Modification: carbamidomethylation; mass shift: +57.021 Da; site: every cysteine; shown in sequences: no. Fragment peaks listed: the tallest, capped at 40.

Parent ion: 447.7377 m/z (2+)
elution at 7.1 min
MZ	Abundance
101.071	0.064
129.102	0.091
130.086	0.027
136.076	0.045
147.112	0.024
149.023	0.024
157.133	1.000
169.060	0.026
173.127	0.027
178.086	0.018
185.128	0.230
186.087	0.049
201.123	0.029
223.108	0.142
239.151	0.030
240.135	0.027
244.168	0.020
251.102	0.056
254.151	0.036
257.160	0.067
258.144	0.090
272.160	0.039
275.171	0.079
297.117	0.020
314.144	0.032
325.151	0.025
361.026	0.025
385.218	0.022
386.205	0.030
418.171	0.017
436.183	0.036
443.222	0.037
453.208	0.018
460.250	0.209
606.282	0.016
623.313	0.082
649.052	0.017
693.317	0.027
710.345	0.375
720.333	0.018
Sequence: ALSYGQQK
Confidence: firm, 99%
Also possible: -
PTMs: none
Calculated mass: 893.4607 Da
Mass error: +0.2 ppm
Share of listed intensity explained: 92%
Bonds covered: 5 of 7
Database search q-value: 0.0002
Residues the ladder does not order: A1-L2, G5-Q6
Annotated peaks:
* 101.071 = immonium Q
* 129.102 = y1-H2O
* 130.086 = y1-NH3
* 136.076 = immonium Y
* 147.112 = y1
* 157.133 = a2
* 173.127 = internal LS-CO
* 185.128 = b2
* 186.087 = internal GQ
* 201.123 = internal LS
* 223.108 = internal SY-CO
* 244.168 = a3
* 251.102 = internal SY
* 254.151 = b3-H2O
* 257.160 = y2-H2O
* 258.144 = y2-NH3
* 272.160 = b3
* 275.171 = y2
* 314.144 = internal GQQ
* 385.218 = y3-H2O
* 386.205 = y3-NH3
* 436.183 = internal SYGQ
* 443.222 = y4-NH3
* 460.250 = y4
* 606.282 = y5-NH3
* 623.313 = y5
* 693.317 = y6-NH3
* 710.345 = y6

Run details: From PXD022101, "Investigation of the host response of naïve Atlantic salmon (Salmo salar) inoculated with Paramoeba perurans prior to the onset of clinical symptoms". Sampled organism(s): Salmo salar. Enzymatic digestion was performed using trypsin. Spectra were recorded on Q Exactive using HCD fragmentation.